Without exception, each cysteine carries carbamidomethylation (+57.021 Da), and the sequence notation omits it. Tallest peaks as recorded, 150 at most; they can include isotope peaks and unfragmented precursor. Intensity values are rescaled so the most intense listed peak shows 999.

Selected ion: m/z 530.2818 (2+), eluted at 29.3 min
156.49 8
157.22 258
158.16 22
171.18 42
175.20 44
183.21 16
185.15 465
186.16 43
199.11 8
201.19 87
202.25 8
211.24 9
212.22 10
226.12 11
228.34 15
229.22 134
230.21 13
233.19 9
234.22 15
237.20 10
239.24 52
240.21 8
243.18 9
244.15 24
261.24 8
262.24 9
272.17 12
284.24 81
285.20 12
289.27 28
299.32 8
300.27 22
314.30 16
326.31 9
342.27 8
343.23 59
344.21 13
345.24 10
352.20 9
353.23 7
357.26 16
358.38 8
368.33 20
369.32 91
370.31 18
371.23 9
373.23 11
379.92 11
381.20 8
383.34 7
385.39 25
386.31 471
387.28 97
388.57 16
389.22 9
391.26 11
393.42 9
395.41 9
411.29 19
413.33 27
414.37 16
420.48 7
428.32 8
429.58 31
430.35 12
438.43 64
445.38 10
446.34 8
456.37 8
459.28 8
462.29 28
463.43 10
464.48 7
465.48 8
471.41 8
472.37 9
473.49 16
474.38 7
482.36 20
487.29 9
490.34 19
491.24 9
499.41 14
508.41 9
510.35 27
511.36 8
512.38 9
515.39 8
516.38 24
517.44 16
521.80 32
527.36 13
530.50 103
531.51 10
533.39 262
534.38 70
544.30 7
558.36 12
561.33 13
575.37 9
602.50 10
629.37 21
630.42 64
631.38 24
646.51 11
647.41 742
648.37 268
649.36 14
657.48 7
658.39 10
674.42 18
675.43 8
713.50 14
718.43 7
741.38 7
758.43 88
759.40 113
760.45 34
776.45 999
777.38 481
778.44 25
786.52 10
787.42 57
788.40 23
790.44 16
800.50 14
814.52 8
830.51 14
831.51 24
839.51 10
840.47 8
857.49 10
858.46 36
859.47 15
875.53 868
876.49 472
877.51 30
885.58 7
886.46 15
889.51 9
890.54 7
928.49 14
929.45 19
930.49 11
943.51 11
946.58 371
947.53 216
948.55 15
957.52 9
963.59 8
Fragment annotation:
175.20: y1
289.27: y2
386.31: y3
533.39: y4
647.41: y5
776.45: y6
875.53: y7
438.43: y7++
946.58: y8
185.15: b2
284.24: b3
413.33: b4
369.32: y3-NH3
516.38: y4-NH3
629.37: y5-H2O
630.42: y5-NH3
758.43: y6-H2O
759.40: y6-NH3
858.46: y7-NH3
510.35: b5-NH3
385.39: a4
157.22: a2 or y1-H2O
370.31: y3-NH3 iso1
387.28: y3 iso1
511.36: b5-NH3 iso1
534.38: y4 iso1
631.38: y5-NH3 iso1
648.37: y5 iso1
760.45: y6-NH3 iso1
777.38: y6 iso1
859.47: y7-NH3 iso1
876.49: y7 iso1
947.53: y8 iso1
Assignment: LAVENFPNR
Confidence: low, 50%
Lower-ranked matches: IAVENFPNR [low, 50%]
The I/L forms fit the peaks equally well.

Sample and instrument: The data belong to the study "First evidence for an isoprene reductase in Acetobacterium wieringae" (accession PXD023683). Experimental condition: organism: enrichment culture (Acetobacterium wieringae and Comamonas sp.); material: cells; medium: H2/bicarbonate minimal medium; treatment: isoprene; time: 10 days. enzyme=trypsin. Setup: Orbitrap Fusion Lumos, HCD. Fragment m/z values are accurate only to about 0.5.